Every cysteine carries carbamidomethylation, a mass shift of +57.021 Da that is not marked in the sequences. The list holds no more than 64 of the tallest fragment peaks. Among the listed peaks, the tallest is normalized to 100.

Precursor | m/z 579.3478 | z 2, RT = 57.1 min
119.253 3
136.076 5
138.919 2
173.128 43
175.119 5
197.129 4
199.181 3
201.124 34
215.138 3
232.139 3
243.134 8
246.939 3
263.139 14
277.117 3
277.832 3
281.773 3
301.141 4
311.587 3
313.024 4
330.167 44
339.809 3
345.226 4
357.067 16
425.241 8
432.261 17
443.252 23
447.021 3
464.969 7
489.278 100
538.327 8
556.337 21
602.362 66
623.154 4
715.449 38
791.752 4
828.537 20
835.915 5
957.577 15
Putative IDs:
- SLEILLGSIGR: 0.99
Modified residues: none
Elemental formula: C51H92N14O16
Mass error: -0.5 ppm
Neutral mass: 1156.681 Da
Peaks accounted for: 173.128 -> a2, 175.119 -> y1, 201.124 -> b2, 215.138 -> int LE-28, 232.139 -> y2, 243.134 -> int LE, 330.167 -> b3, 345.226 -> y3, 425.241 -> b4-18, 432.261 -> y4, 443.252 -> b4, 489.278 -> y5, 538.327 -> b5-18, 556.337 -> b5, 602.362 -> y6, 715.449 -> y7, 828.537 -> y8, 957.577 -> y9

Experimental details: Sample organism: Homo sapiens. Spectra were acquired by HCD fragmentation.